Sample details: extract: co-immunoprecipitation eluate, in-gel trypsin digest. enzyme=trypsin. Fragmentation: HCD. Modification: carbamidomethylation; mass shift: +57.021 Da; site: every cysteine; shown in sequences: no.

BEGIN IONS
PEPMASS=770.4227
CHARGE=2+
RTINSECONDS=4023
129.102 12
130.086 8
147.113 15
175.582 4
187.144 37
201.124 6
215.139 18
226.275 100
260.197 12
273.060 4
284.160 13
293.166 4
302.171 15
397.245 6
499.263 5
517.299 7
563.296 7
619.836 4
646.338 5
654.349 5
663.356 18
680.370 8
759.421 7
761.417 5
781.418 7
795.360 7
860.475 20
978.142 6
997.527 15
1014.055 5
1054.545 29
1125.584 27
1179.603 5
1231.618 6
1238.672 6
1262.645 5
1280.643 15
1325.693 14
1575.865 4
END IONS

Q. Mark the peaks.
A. 129.102 = y1-18; 130.086 = y1-17; 147.113 = y1; 187.144 = a2; 201.124 = int(LS); 215.139 = b2; 260.197 = y2; 284.160 = b3-18; 302.171 = b3; 397.245 = b4-18; 499.263 = y9^2; 517.299 = y5; 563.296 = y11^2; 619.836 = y12^2; 646.338 = y6; 654.349 = y13-18^2; 663.356 = y13^2; 680.370 = b7; 759.421 = y7; 761.417 = prec-18^2; 781.418 = b8; 860.475 = y8; 997.527 = y9; 1054.545 = y10; 1125.584 = y11; 1238.672 = y12; 1262.645 = b13-18; 1280.643 = b13; 1325.693 = y13

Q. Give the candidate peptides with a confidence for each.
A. TLSLAGHTIEAGEIK
Estimated confidence: very strong

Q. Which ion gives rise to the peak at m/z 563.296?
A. You are looking at y11^2 at m/z 563.296, which corresponds to the last 11 residues (AGHTIEAGEIK), charge 2+.

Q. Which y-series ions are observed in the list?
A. y1, y2, y5, y6, y7, y8, y9, y10, y11, y12 and y13.

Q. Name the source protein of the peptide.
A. isoleucine--tRNA ligase (CHLRE_16g651750v5, A8J9F3, Chlamydomonas reinhardtii), residues 952 to 966.

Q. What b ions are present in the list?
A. b2, b3, b7, b8 and b13.